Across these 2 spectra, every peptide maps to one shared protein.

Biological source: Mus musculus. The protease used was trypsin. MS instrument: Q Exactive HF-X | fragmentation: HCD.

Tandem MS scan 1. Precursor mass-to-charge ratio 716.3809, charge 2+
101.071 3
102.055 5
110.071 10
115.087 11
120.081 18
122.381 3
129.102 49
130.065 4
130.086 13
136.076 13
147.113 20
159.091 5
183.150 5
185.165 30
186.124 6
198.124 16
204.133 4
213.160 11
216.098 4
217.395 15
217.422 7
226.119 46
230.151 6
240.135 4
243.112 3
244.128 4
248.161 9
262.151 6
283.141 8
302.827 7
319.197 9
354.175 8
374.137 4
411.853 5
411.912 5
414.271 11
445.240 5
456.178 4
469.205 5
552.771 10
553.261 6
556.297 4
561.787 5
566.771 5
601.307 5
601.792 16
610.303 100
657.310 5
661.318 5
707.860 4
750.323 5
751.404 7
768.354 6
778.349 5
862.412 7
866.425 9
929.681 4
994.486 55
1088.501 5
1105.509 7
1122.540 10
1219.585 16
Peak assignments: y(1) +K 147.113, y(2) +T 248.161, y(3) +A 319.197, y(7) 751.404, y(8) +D 866.425, y(10) +GA 994.486, y(11) +Q 1122.540, y(12) +P 1219.585, y(12)^2 610.303, b(2) +VI 213.160, y(1)-18 129.102, y(1)-17 130.086, y(2)-18 230.151, y(4)-18 414.271, y(11)-17 1105.509, y(11)-18^2 552.771, y(11)-17^2 553.261, y(12)-18^2 601.307, y(12)-17^2 601.792, a(2) 185.165, p-17^2 707.860, internal PQ-28 198.124, internal PQ 226.119, internal PQG 283.141, internal PQGA 354.175, internal PQGAD 469.205, immonium Q 101.071
Best match: VIPQGADSTMLATK - very high, 99%

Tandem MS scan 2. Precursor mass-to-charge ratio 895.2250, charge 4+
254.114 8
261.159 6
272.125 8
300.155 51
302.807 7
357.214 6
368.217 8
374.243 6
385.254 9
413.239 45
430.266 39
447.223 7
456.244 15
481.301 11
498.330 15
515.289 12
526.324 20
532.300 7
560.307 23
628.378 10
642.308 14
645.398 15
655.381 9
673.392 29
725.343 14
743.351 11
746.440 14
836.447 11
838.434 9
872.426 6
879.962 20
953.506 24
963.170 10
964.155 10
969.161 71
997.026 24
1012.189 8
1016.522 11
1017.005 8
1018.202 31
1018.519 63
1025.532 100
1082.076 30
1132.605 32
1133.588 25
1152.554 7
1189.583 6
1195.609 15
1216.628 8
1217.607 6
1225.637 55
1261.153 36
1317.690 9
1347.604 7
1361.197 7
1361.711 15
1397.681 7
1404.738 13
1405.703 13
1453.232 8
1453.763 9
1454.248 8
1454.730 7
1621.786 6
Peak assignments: y(4) 430.266, y(7) +STK 746.440, y(11) 1189.583, y(16)^2 836.447, y(17)^2 +S 879.962, y(18)^2 +F 953.506, y(19)^2 +S 997.026, y(20)^2 +G 1025.532, y(21)^2 +L 1082.076, y(22)^2 +T 1132.605, y(24)^2 +GE 1225.637, y(25)^2 +A 1261.153, y(26)^2 +L 1317.690, y(27)^2 +S 1361.197, y(28)^2 +S 1404.738, y(29)^2 +P 1453.232, y(29)^3 969.161, y(30)^3 +F 1018.202, b(3) +LGE 300.155, b(4) +L 413.239, b(5) +L 526.324, b(6) +F 673.392, y(20)-18^2 1016.522, y(20)-17^2 1017.005, y(24)-18^2 1216.628, b(6)-18 655.381, a(5) 498.330, a(6) 645.398, internal PSS-18 254.114, internal LF 261.159, internal PSS 272.125, internal LLF 374.243, internal PSSLA 456.244
Best match: LGELLFPSSLAGETLGSFSGLRVGQAEDSTKPVSK - very high, 99%

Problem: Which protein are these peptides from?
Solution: Nuclear pore complex protein Nup214 (Nup214, Q80U93).